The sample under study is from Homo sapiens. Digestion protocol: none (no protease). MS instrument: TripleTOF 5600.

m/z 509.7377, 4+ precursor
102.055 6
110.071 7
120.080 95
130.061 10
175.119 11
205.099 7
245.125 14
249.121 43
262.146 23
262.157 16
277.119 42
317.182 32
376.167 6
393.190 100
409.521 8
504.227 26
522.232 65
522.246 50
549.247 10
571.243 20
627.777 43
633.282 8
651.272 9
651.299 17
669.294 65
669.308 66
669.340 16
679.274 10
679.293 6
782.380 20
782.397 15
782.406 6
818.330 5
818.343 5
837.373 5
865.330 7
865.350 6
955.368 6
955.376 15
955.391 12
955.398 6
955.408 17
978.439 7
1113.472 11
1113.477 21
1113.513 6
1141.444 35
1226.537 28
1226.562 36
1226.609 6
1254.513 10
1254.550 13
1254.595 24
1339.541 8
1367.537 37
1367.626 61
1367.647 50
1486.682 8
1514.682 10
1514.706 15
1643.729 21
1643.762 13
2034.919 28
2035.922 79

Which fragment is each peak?
175.119 = y_1 +R | 262.146 = y_2 +S | 393.190 = y_3 +M | 522.232 = y_4 +E | 669.308 = y_5 +F | 782.380 = y_6 +L | 1486.682 = y_11 | 277.119 = b_2 +FE | 818.330 = b_6 | 955.391 = b_7 +H | 1141.444 = b_8 +W | 571.243 = b_8^2+ | 1254.550 = b_9 +L | 627.777 = b_9^2+ | 1367.626 = b_10 +L | 1514.706 = b_11 +F | 1643.762 = b_12 +E | 245.125 = y_2-17 | 376.167 = y_3-17 | 504.227 = y_4-18 | 651.299 = y_5-18 | 669.340 = y_10-18^2+ | 249.121 = a_2 | 1113.472 = a_8 | 1226.562 = a_9 | 2035.922 = parent | 102.055 = immonium E | 110.071 = immonium H | 120.080 = immonium F

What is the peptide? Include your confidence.
FESWMHHWLLFEMSR [very strong]

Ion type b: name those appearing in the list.
b2, b6, b7, b8, b9, b10, b11 and b12.

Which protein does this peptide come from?
HLA class II histocompatibility antigen gamma chain (CD74, P04233), residues 181 to 195.